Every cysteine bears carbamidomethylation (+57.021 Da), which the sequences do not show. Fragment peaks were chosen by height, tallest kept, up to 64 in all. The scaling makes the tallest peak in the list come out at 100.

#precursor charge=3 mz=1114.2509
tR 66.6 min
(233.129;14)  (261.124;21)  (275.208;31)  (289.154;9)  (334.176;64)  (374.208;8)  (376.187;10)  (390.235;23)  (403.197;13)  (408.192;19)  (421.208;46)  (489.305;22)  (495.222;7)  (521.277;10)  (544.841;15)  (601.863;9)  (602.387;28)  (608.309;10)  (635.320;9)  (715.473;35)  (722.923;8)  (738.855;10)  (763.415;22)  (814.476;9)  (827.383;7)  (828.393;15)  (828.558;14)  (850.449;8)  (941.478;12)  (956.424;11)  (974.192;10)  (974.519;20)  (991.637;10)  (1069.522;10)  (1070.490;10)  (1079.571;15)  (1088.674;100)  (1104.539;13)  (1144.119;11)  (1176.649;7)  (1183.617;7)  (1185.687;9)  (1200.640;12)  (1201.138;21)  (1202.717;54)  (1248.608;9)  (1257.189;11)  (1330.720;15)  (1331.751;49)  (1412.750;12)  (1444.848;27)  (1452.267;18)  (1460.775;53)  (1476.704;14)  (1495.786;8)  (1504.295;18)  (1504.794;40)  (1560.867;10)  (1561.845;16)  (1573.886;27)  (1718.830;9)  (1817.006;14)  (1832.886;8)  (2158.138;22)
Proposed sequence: GYLSPYFINKPEN[+0.9840]GSVELENPYILLVDKK (confidence 98%)
Modified residues: deamidation on N13
Formula: C156H238N34O47
Theoretical neutral mass: 3339.7279 Da
Share of listed intensity explained: 80%
Bond coverage: 18 of 28
Order not shown by the fragments: G1-L3, P5-Y6, N9-K10, P11-N13, G14-V16, P21-Y22
Explained peaks:
int. PY-CO 233.129
int. PY 261.124
y(2)+ 275.208
b(3)+ 334.176
int. PYI 374.208
y(3)+ 390.235
b(4)-H2O+ 403.197
int. PYF 408.192
b(4)+ 421.208
y(4)+ 489.305
int. SPYF 495.222
int. PYFI 521.277
y(9)++ 544.841
y(10)++ 601.863
y(5)+ 602.387
int. PYFIN 635.320
y(6)+ 715.473
y(12)++ 722.923
int. PYFINK 763.415
b(7)+ 828.393
y(7)+ 828.558
b(8)+ 941.478
y(19)++ 1079.571
y(9)+ 1088.674
b(10)+ 1183.617
y(10)-NH3+ 1185.687
y(21)++ 1200.640
y(21)++ M+1 1201.138
y(10)+ 1202.717
y(22)++ 1257.189
y(23)++ 1330.720
y(11)+ 1331.751
y(12)+ 1444.848
y(25)-NH3++ 1452.267
y(25)++ 1460.775
y(26)-NH3++ 1495.786
y(26)++ 1504.295
y(26)++ M+1 1504.794
y(13)+ 1573.886
y(16)+ 1817.006
y(19)+ 2158.138

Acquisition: Organism of origin: Photorhabdus laumondii. The digesting enzyme was trypsin. Instrument: Q Exactive.